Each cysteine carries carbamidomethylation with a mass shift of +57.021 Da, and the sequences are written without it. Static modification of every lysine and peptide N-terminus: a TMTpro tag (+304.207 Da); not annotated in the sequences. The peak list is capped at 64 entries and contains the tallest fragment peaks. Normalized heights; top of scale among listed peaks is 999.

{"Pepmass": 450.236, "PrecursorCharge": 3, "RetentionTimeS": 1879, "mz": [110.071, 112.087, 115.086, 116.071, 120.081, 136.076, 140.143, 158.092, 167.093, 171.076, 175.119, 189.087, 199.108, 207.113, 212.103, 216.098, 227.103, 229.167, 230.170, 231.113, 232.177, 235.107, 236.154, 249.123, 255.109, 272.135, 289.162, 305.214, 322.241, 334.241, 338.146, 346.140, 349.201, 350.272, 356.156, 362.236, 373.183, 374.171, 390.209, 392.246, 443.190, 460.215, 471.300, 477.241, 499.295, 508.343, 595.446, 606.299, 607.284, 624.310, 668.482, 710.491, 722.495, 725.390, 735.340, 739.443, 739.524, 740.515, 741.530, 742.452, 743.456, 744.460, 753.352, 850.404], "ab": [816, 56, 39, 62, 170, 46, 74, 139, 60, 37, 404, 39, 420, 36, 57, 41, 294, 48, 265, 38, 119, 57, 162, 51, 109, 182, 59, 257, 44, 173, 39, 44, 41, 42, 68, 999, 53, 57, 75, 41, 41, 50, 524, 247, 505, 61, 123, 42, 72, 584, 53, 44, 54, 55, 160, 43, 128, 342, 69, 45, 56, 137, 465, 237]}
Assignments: b1 at 362.236; imm H at 110.071; y5 at 624.310; a2 at 471.300; b2 at 499.295; y6 at 753.352; internal PE-CO at 199.108; y1 at 175.119; internal PE at 227.103; whole tag at 305.214; y4 at 477.241; y7 at 850.404; y2-NH3 at 272.135; a1 at 334.241; imm F at 120.081; y6-H2O at 735.340; y1-NH3 at 158.092; y3 at 390.209; y5-NH3 at 607.284; y2 at 289.162; internal PEF at 374.171; internal FS at 235.107; imm R-NH3 at 112.087; b4 at 725.390; y3-NH3 at 373.183; y4-NH3 at 460.215; y5-H2O at 606.299; internal TN at 216.098; internal ST at 189.087; internal ST-H2O at 171.076; internal FS-CO at 207.113
Proposed peptide: GHPEFSTNR, very strong, 99%
Modifications: only the fixed ones
Bonds covered: 8 of 8
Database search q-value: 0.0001
Protein match: Ubiquitin carboxyl-terminal hydrolase 5 (Usp5, P56399)
Protein positions: 424-432
Taxon: Mus musculus
Stretches of unproven order: none

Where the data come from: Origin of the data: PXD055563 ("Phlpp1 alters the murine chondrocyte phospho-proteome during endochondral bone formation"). organism=Mus musculus. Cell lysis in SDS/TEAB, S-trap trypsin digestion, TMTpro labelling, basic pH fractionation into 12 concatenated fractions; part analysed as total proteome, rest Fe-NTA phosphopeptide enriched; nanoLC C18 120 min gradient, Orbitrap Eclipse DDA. Experimental condition: material: chondrocytes; extract: total protein (unenriched); fraction: 08. Enzyme: trypsin.